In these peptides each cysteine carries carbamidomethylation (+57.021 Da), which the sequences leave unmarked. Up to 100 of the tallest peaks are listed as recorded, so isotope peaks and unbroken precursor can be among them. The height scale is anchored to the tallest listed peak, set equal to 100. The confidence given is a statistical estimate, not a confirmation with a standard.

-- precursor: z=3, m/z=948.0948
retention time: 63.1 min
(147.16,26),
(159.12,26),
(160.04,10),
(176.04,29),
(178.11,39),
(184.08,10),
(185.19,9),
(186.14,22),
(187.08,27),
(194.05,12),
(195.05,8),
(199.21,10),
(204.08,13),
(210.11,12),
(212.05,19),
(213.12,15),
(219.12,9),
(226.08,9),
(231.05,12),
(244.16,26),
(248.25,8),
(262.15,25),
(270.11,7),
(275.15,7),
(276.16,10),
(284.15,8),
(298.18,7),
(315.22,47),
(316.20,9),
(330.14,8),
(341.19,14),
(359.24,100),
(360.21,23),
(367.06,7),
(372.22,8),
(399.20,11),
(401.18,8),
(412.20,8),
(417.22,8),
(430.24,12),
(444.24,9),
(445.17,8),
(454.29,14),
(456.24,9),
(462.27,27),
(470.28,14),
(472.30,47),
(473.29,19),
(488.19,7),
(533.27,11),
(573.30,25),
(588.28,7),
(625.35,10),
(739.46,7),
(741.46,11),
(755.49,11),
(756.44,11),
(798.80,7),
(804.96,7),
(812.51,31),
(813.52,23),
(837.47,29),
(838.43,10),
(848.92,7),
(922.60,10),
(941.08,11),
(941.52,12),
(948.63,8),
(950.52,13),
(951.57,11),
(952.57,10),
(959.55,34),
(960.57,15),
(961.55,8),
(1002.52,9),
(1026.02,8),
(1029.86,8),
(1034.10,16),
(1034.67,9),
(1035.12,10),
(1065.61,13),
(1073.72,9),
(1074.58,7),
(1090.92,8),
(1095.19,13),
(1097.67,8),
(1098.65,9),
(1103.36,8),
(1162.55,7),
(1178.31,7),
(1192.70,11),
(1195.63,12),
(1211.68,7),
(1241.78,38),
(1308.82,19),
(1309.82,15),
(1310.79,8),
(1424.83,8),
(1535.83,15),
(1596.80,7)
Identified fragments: nothing assigned
Best candidate: unassigned

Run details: Peptides were produced with trypsin as the protease. Acquired with HCD fragmentation. The fragment scans are low resolution (about ±0.5 m/z).